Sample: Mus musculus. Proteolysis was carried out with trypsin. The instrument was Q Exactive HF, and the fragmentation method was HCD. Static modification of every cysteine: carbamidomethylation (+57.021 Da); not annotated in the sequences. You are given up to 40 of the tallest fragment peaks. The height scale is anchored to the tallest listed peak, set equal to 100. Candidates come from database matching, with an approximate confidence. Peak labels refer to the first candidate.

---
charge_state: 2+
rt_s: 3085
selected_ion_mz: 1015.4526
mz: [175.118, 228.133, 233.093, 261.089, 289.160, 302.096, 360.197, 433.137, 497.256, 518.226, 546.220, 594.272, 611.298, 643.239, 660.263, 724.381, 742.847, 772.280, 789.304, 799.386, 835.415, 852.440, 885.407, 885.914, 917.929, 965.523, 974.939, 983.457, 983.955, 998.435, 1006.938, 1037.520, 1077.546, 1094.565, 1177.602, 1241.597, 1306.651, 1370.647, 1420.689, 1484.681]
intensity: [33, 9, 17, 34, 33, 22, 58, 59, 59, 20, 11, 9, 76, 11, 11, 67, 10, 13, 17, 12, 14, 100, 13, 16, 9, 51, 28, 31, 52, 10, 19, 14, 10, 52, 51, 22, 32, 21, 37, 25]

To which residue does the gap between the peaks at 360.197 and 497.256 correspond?
Spacing 137.059 -> histidine (H), residue mass 137.059.

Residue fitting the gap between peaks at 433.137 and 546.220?
Difference 113.083, in line with leucine or isoleucine (L/I) (residue mass 113.084).

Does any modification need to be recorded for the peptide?
Yes. Modification entry: oxidation on M8.

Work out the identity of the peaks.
[(852.440, "y7"), (611.298, "y5"), (724.381, "y6"), (433.137, "b4"), (497.256, "y4"), (360.197, "y3"), (983.955, "precursor-CH4SO^2 13C"), (1094.565, "y9"), (965.523, "y8"), (1177.602, "y10-CH4SO"), (1420.689, "y12-CH4SO"), (261.089, "b2"), (289.160, "y2"), (175.118, "y1"), (1306.651, "y11-CH4SO"), (983.457, "precursor-CH4SO^2"), (1484.681, "y12"), (302.096, "EGD internal"), (1241.597, "y10"), (1370.647, "y11"), (518.226, "a5"), (1006.938, "precursor-NH3^2"), (233.093, "a2"), (789.304, "b7"), (885.914, "y15^2 13C"), (835.415, "y7-NH3"), (772.280, "b7-NH3"), (885.407, "y15^2"), (799.386, "y13^2"), (643.239, "b6-NH3"), (546.220, "b5"), (660.263, "b6"), (1077.546, "y9-NH3"), (742.847, "y12^2"), (228.133, "LN internal"), (594.272, "y5-NH3")]

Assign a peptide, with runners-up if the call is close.
1. MEGDLNEM(ox)EIQLNHANR (confident, 99%)

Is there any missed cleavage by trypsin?
None.